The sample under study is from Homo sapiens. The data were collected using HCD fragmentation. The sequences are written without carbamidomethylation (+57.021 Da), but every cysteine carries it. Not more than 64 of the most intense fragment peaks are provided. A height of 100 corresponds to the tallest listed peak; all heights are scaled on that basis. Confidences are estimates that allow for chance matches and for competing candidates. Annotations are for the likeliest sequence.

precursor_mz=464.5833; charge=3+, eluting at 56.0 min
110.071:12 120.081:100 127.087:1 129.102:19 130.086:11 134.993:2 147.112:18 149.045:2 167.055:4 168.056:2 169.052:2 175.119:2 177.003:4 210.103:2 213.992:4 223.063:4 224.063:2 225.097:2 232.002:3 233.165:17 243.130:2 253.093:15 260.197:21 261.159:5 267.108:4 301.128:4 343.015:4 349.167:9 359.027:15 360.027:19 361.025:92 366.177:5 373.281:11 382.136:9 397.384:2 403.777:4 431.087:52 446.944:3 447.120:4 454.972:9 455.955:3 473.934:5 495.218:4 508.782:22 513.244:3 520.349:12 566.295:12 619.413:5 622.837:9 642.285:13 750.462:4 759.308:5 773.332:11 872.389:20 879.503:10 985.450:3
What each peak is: 147.112: y1 +K, 260.197: y2 +L, 373.281: y3 +L, 520.349: y4 +F, 619.413: y5 +V, 750.462: y6 +M, 879.503: y7 +E, 508.782: y8++ +H, 566.295: y9++ +D, 622.837: y10++ +L, 261.159: b2 +FL, 513.244: b4 +DH, 642.285: b5 +E, 773.332: b6 +M, 872.389: b7 +V, 129.102: y1-H2O, 130.086: y1-NH3, 233.165: a2, 225.097: int. DH-CO, 253.093: int. DH, 267.108: int. HE, 366.177: int. LDH, 382.136: int. DHE, 495.218: int. LDHE, 110.071: imm H, 120.081: imm F
Proposed peptide: FLDHEMVFLLK (near certain, 99%)
Formula: C67H102N14O16S
Theoretical neutral mass: 1390.7319 Da
Precursor error: -2.7 ppm
Bond coverage: 10 of 10
Protein match: Mediator of RNA polymerase II transcription subunit 18 (MED18, Q9BUE0)
Location: 51-61
Residues whose order the peaks leave open: none